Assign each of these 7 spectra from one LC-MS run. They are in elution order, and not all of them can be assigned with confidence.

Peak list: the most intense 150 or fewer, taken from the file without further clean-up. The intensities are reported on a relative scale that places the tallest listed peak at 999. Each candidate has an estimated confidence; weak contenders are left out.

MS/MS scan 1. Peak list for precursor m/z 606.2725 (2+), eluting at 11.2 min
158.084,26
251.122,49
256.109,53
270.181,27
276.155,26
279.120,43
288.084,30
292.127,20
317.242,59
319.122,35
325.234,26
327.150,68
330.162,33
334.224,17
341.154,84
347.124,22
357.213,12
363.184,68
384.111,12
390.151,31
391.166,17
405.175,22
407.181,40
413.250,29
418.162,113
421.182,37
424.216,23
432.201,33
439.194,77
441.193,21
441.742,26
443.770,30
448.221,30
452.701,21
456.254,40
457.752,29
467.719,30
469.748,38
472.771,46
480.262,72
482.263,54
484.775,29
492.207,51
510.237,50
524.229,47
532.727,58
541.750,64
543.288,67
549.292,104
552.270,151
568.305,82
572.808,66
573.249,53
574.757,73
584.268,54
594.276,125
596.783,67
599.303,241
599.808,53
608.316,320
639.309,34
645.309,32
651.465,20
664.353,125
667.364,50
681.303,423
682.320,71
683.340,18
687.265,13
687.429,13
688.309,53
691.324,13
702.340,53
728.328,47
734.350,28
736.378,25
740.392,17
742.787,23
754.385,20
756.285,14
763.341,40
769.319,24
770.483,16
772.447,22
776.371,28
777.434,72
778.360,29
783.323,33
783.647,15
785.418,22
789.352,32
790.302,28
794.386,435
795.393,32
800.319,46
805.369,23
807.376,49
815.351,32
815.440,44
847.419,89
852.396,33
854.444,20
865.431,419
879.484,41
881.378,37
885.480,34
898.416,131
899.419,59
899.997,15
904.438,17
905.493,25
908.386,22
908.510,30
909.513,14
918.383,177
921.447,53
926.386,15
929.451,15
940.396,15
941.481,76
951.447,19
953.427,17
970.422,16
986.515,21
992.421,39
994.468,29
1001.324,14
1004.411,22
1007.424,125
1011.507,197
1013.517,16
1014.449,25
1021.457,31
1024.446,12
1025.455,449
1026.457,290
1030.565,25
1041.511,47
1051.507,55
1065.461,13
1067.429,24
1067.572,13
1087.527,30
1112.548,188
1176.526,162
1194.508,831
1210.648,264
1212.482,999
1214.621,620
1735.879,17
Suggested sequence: WC[Carbamidomethyl]ALSH[Oxidation]HER - 30%; or WC[Carbamidomethyl]ALSHH[Oxidation]ER - 30%
The doubt is over which residue is modified.
Marked peaks (first sequence):
319.122 a2
341.154 y5++
390.151 a3
418.162 b3
424.216 y7-H2O++
594.276 y4
681.303 y5
776.371 y6-H2O
794.386 y6
795.393 y6 isotope
847.419 y7-H2O
865.431 y7
908.386 b7
1025.455 y8
1026.457 y8 isotope

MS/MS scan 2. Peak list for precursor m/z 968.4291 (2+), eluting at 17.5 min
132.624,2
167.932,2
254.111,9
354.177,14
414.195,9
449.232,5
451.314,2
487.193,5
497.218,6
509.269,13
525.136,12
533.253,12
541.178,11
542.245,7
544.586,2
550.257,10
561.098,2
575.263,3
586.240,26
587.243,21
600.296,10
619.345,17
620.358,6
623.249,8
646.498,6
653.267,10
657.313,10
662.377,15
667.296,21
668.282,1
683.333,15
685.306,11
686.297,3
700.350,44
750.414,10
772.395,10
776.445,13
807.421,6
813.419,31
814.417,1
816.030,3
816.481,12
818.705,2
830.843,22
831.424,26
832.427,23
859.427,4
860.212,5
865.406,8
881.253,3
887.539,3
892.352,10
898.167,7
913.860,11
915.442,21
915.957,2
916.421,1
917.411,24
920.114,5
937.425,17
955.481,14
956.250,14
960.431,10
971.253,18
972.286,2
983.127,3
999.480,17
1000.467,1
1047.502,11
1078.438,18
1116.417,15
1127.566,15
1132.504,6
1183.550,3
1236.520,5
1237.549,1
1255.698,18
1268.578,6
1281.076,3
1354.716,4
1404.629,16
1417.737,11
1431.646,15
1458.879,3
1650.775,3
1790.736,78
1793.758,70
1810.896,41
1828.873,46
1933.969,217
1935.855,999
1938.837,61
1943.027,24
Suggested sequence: [Carbamidomethyl]-LSC[Carbamidomethyl]SYSHWSAPAPQC[Carbamidomethyl]K - 35%
Marked peaks:
487.193 b4-H2O
667.296 b11++
668.282 b5
700.350 y6
830.843 y14-H2O++
892.352 b7
1078.438 b8
1236.520 b10
1268.578 y11
1431.646 y12
1935.855 precursor

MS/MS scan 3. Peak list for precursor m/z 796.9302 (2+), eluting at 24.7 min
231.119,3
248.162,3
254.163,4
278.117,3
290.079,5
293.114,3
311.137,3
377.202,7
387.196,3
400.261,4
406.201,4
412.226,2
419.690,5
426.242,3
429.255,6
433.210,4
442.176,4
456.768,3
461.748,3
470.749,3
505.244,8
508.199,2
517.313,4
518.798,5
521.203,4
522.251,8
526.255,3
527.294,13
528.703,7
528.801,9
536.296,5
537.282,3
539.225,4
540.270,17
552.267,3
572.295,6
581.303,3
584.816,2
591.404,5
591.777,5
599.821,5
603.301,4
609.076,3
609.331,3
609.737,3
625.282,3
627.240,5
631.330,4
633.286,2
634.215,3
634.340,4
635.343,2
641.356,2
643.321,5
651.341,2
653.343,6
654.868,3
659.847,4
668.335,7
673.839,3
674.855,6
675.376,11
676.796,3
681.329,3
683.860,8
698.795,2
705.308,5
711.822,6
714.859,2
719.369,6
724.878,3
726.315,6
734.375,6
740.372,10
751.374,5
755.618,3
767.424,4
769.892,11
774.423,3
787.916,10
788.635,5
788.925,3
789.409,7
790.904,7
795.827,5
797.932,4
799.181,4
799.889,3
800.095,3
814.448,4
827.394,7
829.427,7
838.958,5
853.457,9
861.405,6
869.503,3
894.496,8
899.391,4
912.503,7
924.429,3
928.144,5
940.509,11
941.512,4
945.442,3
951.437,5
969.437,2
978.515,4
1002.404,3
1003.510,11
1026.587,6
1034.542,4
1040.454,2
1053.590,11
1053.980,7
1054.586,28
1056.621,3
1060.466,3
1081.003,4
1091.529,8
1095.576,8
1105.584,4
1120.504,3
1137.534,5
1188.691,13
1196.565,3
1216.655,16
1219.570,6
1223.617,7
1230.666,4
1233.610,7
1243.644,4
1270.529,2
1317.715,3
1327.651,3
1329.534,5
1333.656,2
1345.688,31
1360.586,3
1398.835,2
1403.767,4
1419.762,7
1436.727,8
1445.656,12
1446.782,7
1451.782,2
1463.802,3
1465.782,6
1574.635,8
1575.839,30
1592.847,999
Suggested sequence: RPW[Oxidation]NVASLIYETK - 25%; or RP[Oxidation]WNVASLIYETK - 10%
The doubt is over which residue is modified.
Marked peaks (first sequence):
248.162 y2
254.163 b2
377.202 y3
461.748 b8-H2O++
470.749 b8++
522.251 y4-H2O
527.294 b9++
540.270 y4
552.267 b4-H2O
599.821 b10-H2O++
651.341 b5-H2O
787.916 precursor-H2O++
940.509 b8
941.512 b8 isotope
1053.590 b9
1216.655 b10
1345.688 b11
1592.847 precursor

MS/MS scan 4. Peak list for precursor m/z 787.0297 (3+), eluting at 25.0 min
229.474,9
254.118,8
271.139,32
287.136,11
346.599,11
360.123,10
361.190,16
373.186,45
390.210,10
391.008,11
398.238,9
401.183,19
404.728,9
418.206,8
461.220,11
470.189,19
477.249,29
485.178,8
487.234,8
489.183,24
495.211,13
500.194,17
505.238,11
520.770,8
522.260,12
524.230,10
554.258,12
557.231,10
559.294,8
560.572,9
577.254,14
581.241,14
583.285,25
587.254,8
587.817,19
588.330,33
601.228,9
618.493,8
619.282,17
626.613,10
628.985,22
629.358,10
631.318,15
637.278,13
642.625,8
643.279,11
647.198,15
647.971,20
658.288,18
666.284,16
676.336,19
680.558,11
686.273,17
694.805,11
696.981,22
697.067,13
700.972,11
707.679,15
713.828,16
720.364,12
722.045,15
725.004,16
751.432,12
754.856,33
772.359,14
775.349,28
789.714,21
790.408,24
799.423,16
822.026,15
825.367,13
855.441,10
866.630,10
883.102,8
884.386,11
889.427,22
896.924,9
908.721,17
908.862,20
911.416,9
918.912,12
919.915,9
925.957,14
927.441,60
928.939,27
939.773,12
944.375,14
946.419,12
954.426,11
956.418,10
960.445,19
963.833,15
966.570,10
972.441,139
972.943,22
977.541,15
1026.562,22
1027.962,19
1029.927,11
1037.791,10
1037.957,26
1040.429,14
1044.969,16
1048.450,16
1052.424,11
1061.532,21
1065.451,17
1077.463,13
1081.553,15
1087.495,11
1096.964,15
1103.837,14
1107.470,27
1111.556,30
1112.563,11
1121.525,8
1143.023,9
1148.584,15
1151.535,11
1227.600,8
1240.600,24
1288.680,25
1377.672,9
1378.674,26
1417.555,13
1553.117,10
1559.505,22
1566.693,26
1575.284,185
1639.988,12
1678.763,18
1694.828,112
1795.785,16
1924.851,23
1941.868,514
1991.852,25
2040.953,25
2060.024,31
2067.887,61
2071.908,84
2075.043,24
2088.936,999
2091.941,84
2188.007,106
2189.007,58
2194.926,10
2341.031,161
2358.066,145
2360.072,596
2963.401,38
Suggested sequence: GNVFSC[Carbamidomethyl]SVMHEALHNHYTQK - 90%
Termini: one end was not made by the enzyme
Marked peaks:
271.139 b3
390.210 a4
401.183 b4-NH3
418.206 b4
487.234 b5-H2O
505.238 b5
520.770 y8++
522.260 y4-NH3
676.336 y5
696.981 y17+++
754.856 y12++
918.912 y15-H2O++
927.441 y7
1044.969 y17++
1111.556 y9
1112.563 y9 isotope
1143.023 y19-NH3++
1151.535 y19++
1240.600 y10
1377.672 y11
1924.851 y16-NH3
1941.868 y16
2067.887 b18-NH3
2071.908 y17-NH3
2088.936 y17
2188.007 y18
2189.007 y18 isotope

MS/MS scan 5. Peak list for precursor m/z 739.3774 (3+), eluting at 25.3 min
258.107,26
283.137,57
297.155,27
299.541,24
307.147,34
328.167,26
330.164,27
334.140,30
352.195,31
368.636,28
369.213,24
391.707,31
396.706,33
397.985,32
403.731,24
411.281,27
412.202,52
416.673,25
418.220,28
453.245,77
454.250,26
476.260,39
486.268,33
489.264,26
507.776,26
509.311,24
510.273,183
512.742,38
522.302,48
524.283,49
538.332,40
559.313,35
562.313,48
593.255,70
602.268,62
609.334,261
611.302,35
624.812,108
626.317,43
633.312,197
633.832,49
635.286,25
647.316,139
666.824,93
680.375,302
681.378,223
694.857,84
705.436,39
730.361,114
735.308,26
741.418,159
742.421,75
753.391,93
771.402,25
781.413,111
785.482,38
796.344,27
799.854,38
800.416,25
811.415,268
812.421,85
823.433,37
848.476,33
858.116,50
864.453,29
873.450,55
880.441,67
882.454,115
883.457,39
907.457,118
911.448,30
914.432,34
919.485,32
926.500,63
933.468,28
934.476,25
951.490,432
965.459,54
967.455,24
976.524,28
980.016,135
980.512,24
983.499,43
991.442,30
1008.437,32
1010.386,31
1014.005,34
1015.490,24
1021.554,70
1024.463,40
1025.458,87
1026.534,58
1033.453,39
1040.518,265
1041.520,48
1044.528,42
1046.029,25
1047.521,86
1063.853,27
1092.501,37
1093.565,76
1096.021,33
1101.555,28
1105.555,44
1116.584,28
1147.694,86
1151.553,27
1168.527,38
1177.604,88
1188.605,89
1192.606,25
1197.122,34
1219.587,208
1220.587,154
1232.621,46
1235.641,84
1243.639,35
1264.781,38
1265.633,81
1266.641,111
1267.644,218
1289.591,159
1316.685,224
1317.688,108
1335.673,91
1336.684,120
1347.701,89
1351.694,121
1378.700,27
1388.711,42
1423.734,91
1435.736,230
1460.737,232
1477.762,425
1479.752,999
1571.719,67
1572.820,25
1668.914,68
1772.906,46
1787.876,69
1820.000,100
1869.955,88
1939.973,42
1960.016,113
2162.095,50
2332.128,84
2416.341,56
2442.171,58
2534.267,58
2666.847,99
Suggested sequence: [Carbamidomethyl]-AEATTLHVAPQGTAMAVSTFR - 85%
Taxon: Homo sapiens
Marked peaks:
258.107 b2
297.155 int APQ
453.245 int TTLH
454.250 int TTLH isotope
510.273 y4
609.334 y5
624.812 y12-NH3++
626.317 b6-H2O
633.312 y12++
680.375 y6
681.378 y6 isotope
694.857 b14-NH3++
811.415 y7
812.421 y7 isotope
864.453 y8-H2O
880.441 b8
882.454 y8
883.457 y8 isotope
933.468 b9-H2O
934.476 b9-H2O isotope
951.490 b9
980.016 y19++
980.512 y19++ isotope
983.499 y9
1040.518 y10
1041.520 y10 isotope
1044.528 y20++
1151.553 y11-NH3
1265.633 y12
1266.641 y12 isotope
1316.685 b13-H2O
1317.688 b13-H2O isotope
1336.684 y13
1435.736 y14
1572.820 y15
1869.955 y18-H2O

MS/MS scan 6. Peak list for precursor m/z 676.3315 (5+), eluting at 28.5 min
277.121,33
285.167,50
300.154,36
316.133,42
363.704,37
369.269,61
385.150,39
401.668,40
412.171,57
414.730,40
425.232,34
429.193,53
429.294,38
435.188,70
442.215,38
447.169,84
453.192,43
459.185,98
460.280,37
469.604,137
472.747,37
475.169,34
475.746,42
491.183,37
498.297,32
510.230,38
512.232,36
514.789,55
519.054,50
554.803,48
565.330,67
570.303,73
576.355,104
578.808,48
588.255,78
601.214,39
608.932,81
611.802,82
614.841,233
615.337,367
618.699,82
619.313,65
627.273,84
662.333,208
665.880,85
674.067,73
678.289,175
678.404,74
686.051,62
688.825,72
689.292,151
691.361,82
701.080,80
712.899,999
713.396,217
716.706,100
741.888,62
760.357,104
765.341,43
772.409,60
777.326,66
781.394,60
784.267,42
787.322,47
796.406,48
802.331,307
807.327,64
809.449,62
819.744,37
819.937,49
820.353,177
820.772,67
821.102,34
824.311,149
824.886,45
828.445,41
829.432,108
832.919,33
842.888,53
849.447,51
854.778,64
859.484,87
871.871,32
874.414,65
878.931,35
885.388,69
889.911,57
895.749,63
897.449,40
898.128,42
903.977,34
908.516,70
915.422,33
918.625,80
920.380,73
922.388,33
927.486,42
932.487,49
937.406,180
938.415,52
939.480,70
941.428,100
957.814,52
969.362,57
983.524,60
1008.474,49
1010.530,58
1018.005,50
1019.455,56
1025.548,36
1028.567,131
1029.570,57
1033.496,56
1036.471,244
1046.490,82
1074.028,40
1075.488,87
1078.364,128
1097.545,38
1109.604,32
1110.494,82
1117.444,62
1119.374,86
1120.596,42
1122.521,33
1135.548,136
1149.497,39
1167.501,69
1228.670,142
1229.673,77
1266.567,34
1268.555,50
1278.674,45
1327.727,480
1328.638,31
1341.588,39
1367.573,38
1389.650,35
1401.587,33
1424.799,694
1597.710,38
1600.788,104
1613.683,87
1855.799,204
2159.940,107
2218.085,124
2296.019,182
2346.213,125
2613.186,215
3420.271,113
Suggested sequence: LESEETMVLEAH[Oxidation]DAQ[Ammonia-loss]GDVPVTVTVHDFPGKK - 40%
Marked peaks:
414.730 y7++
475.169 int ESEE
491.183 int EETM
498.297 int PVTVT
514.789 y9++
576.355 y5
588.255 b5
614.841 y11++
689.292 b6
712.899 y13++
713.396 y13++ isotope
802.331 b7-H2O
819.937 y15++
820.353 b7
828.445 y7
903.977 y17++
939.480 y18++
1010.530 y9-H2O
1028.567 y9
1029.570 y9 isotope
1075.488 b20++
1109.604 y10-H2O
1228.670 y11
1229.673 y11 isotope
1327.727 y12
1424.799 y13

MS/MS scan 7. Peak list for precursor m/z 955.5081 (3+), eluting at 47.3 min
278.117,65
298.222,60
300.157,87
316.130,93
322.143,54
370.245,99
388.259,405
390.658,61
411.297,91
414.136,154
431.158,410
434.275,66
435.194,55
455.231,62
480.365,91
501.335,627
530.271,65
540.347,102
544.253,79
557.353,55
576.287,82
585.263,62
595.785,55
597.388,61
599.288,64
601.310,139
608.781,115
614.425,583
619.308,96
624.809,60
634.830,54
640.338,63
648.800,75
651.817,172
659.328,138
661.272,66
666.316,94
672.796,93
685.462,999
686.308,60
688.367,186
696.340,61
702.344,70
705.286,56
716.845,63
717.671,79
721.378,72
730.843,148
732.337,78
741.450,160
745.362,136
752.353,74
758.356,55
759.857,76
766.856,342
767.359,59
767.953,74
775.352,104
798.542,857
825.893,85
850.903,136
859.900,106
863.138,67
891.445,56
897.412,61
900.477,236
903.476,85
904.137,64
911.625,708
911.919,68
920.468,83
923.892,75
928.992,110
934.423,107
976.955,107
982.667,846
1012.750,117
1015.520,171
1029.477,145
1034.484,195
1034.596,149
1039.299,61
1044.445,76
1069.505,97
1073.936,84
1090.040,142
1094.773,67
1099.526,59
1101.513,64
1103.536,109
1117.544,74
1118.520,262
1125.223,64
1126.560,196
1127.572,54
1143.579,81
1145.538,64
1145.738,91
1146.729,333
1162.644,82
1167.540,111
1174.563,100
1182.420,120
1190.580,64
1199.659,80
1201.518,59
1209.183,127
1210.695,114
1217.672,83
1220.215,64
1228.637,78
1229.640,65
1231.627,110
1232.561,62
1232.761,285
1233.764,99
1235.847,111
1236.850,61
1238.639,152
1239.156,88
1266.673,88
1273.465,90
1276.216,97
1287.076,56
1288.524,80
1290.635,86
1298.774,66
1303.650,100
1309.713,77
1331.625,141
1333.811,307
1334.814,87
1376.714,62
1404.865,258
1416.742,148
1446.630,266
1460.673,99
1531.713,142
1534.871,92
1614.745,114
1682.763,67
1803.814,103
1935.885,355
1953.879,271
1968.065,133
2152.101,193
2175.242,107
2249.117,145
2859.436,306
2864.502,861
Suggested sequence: WEDPGKQ[Deamidated]LYNVEATSYALLALLQLK - 50%; or WEDPGKQLYN[Deamidated]VEATSYALLALLQLK - 45%
The doubt is over which residue is modified.
Taxon: Homo sapiens
Marked peaks (first sequence):
300.157 int VEA
316.130 b2
322.143 int SYA
370.245 y3-H2O
388.259 y3
411.297 int LLAL
431.158 b3
501.335 y4
597.388 y5-NH3
614.425 y5
666.316 b11++
685.462 y6
688.367 int PGKQ[Deamidated]LY
730.843 b12++
798.542 y7
911.625 y8
982.667 y9
1101.513 b9-NH3
1117.544 b20-NH3++
1118.520 b9
1145.738 y10
1209.183 y22-NH3++
1217.672 y22++
1232.561 b10
1232.761 y11
1233.764 y11 isotope
1239.156 b22++
1266.673 y23-NH3++
1331.625 b11
1333.811 y12
1334.814 y12 isotope
1404.865 y13
1460.673 b12
1531.713 b13
1614.745 b14-H2O
1935.885 b17-H2O
1953.879 b17
2864.502 precursor

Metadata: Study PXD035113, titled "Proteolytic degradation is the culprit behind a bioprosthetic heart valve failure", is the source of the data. Derived from Homo sapiens. The study asks which factors drive structural valve deterioration of bioprosthetic heart valves fixed with ethylene glycol diglycidyl ether (EGDE) instead of glutaraldehyde. Proteomes of EGDE-treated bioprosthetic valves explanted because of structural valve deterioration were compared with native aortic valves excised for calcific aortic valve disease. Proteins were subjected to digestion with trypsin. Run on maXis.